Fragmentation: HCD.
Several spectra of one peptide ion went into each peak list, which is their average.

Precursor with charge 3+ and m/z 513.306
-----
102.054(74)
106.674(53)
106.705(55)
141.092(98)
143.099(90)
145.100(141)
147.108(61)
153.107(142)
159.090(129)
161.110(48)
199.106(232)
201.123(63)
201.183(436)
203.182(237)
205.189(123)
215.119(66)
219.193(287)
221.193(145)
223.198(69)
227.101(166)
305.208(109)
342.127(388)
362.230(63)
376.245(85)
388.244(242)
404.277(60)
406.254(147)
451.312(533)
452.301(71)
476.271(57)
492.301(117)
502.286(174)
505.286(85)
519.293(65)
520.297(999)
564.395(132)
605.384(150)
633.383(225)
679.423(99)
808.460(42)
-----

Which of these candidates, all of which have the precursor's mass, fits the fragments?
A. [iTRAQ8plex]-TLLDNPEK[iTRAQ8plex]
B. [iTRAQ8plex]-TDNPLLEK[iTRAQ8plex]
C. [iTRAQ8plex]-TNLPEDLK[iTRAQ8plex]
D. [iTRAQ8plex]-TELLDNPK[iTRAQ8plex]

C, namely [iTRAQ8plex]-TNLPEDLK[iTRAQ8plex]. Matched b and y ion counts: 2 for A, 3 for B, 7 for C and 2 for D.

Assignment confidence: 0.99
What each peak is: 451.312 y1+, 564.395 y2+, 679.423 y3+, 808.460 y4+, 406.254 b1+, 520.297 b2+, 633.383 b3+, 502.286 b2-H2O+, 492.301 a2+, 605.384 a3+, 342.127 PED internal, 102.054 immonium E, 305.208 tag ion